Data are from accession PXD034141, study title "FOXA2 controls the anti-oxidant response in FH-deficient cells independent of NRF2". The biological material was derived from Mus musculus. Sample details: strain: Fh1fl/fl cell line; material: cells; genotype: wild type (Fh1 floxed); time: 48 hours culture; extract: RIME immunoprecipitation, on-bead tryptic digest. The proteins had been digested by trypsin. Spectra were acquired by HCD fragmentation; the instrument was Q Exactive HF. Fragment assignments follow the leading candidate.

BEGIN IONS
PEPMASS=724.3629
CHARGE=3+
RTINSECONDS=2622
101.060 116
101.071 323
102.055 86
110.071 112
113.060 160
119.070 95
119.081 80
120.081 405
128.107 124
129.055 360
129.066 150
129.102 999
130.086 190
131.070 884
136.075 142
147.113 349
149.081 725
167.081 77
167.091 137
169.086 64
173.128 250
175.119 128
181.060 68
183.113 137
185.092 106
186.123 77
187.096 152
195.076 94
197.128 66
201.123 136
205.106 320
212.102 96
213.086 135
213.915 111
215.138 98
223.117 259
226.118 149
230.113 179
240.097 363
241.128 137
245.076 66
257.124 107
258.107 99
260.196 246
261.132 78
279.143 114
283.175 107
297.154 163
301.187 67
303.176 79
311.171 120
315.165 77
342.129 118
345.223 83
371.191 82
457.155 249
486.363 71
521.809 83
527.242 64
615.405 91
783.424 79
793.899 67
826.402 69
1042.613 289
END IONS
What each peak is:
  129.102 y1-H2O+
  147.113 y1+
  101.071 Imm-Q
  1042.613 y9+
  173.128 a2+
  260.196 y2+
  130.086 y1-NH3+
  183.113 b2-H2O+
  201.123 b2+
  311.171 b3-H2O+
  615.405 y5+
  102.055 Imm-E
  521.809 y9++
  486.363 y4+
  301.187 a3+
Best match: VTQQESPDEDPSKDELILK
ID confidence: fairly confident, 90%
Could also be: -
Error: +1.3 ppm | Explained intensity: 30% | Backbone bonds with an ion: 6 of 18 | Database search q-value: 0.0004 | Species: Mus musculus | Precursor neutral mass: 2170.067 Da